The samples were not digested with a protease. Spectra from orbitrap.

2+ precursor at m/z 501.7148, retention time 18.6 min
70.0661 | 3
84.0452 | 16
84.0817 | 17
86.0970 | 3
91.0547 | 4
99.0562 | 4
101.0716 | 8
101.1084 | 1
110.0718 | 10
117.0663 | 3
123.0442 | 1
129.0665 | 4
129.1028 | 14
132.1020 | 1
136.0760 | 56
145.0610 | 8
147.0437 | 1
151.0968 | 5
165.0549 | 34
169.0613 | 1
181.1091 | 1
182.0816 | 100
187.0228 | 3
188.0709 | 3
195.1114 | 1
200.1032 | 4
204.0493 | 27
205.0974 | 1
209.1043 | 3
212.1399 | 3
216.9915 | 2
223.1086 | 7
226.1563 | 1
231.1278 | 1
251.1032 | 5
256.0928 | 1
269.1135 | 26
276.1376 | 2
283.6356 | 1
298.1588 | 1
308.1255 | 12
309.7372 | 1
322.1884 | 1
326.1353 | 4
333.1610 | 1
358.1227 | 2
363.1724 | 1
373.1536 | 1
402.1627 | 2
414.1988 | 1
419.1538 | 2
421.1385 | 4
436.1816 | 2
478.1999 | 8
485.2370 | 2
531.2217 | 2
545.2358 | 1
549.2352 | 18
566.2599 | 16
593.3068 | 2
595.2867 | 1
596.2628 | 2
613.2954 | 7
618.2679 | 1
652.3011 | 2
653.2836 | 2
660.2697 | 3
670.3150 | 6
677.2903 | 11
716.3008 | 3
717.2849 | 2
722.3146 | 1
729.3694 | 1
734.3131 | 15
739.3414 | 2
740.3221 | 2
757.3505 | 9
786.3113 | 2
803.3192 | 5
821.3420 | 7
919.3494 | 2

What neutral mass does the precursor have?
1001.415 Da, from (m/z − 1.00728) × 2.

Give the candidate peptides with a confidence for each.
* KM(ox)SDAQGSY (0.99)

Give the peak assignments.
imm(Q-NH3): 84.0452
imm(K-NH3): 84.0817
imm(Q): 101.0716
a1: 101.1084
int GS-CO: 117.0663
imm(Y): 136.0760
int GS: 145.0610
y1: 182.0816
int AQ: 200.1032
b2-CH4SO: 212.1399
y2-H2O: 251.1032
y2: 269.1135
b2: 276.1376
y3-H2O: 308.1255
y3: 326.1353
b3: 363.1724
int SDAQ: 402.1627
b4-CH4SO: 414.1988
int M(ox)SDA: 421.1385
y4-H2O: 436.1816
b4: 478.1999
b5-CH4SO: 485.2370
b5-H2O: 531.2217
b5: 549.2352
b6-CH4SO: 613.2954
b6-NH3: 660.2697
b7-CH4SO: 670.3150
b6: 677.2903
b7-H2O: 716.3008
b7-NH3: 717.2849
b7: 734.3131
b8-CH4SO: 757.3505
b8: 821.3420

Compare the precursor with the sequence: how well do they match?
Compared with the calculated m/z (501.7135), the error amounts to +2.6 ppm.

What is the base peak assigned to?
m/z 182.0816 is y1: the last residue (Y), charge 1+.

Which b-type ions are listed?
b2, b3, b4, b5, b6, b7 and b8.

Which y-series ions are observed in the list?
y1, y2 and y3.